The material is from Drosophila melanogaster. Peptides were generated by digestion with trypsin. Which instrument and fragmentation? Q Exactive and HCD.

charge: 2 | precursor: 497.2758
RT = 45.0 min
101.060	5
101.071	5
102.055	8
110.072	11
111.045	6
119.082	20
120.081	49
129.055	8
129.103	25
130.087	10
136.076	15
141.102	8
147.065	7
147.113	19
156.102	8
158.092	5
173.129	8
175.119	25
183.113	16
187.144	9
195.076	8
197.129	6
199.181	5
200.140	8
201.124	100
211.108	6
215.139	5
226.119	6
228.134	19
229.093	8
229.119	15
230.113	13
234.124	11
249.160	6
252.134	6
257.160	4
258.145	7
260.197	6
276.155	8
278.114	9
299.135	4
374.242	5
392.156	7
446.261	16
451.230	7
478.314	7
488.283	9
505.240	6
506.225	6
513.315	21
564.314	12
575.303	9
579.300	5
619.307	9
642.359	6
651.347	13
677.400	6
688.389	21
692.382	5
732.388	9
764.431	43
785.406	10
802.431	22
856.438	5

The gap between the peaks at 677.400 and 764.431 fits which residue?
A difference of 87.031 is observed; it matches serine (S), residue mass 87.032.

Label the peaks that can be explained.
175.119 [y(1)] | 451.230 [y(3)] | 564.314 [y(4)] | 677.400 [y(5)] | 764.431 [y(6)] | 230.113 [b(2)] | 158.092 [y(1)-NH3] | 299.135 [b(3)-H2O] | 374.242 [int(ILF)] | 101.071 [immonium Q] | 102.055 [immonium E] | 120.081 [immonium F]

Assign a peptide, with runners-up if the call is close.
  TQSILFER - 90%